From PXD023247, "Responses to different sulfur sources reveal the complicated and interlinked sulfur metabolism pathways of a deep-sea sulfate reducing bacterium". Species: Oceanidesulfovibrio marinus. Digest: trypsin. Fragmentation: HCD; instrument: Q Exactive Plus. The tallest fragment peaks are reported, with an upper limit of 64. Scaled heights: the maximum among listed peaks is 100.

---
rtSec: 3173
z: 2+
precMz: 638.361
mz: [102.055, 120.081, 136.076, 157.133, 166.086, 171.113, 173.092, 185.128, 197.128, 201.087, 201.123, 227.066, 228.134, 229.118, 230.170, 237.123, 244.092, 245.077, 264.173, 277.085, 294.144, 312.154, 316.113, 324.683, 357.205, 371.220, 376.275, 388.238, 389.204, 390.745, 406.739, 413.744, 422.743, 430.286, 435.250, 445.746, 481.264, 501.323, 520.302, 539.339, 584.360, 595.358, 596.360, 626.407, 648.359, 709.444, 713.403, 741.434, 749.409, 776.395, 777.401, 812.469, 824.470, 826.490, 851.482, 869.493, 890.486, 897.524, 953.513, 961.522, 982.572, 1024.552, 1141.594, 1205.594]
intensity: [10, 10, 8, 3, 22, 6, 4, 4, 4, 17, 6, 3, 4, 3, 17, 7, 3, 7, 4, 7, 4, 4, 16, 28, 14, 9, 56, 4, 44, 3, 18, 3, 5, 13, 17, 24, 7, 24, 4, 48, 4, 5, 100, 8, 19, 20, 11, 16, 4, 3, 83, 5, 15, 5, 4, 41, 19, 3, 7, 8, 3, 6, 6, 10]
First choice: (tmt)-SLPVDAGLGAF, probable
Mods: a TMT 6/10/11-plex tag on the N-terminus
Formula: C56[13C]4H95N12[15N]O17
Calculated mass: 1274.7073 Da
Fragment annotation: 166.086 is y1 +F | 237.123 is y2 +A | 294.144 is y3 +G | 430.286 is b2 +(tmt)-SL | 626.407 is b4 +PV | 741.434 is b5 +D | 812.469 is b6 +A | 869.493 is b7 +G | 982.572 is b8 +L | 851.482 is b7-H2O | 120.081 is Imm-F | 230.170 is tag ion